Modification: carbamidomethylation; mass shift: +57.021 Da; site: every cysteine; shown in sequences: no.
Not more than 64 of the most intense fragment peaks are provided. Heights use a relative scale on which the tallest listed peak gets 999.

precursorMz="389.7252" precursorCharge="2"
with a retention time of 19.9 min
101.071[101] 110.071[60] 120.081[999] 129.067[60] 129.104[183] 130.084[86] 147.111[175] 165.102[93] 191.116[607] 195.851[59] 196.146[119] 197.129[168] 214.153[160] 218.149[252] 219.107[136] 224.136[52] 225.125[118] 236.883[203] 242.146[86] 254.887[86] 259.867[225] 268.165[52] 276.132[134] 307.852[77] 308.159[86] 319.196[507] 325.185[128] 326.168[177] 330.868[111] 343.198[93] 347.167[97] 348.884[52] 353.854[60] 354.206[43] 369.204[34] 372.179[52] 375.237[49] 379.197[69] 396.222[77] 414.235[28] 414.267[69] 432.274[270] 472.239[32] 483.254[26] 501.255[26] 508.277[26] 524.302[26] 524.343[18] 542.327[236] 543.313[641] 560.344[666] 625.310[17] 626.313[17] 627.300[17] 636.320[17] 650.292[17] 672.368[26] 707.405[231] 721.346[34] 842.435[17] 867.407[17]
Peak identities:
101.071: imm Q
120.081: imm F
130.084: y1-NH3
147.111: y1
191.116: a2
218.149: y2
276.132: internal FQ
319.196: y3
325.185: internal QIT-H2O
343.198: internal QIT
347.167: b3
354.206: y6^2+
414.235: internal QITA
414.267: y4-H2O
432.274: y4
542.327: y5-H2O
543.313: y5-NH3
560.344: y5
707.405: y6
Proposed peptide: AFQITAK
How sure: very high
Could also be: n/a
Bond coverage: 6 of 6 | Source protein: Maestro heat like repeat family member 2B (MROH2B, G1U8H3) | Protein positions: 908-914 | Species: Oryctolagus cuniculus

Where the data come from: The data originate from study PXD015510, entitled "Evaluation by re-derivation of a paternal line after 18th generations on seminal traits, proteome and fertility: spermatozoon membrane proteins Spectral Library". The sample material stems from Oryctolagus cuniculus cuniculus. Enzyme: trypsin. Recorded on TripleTOF 5600.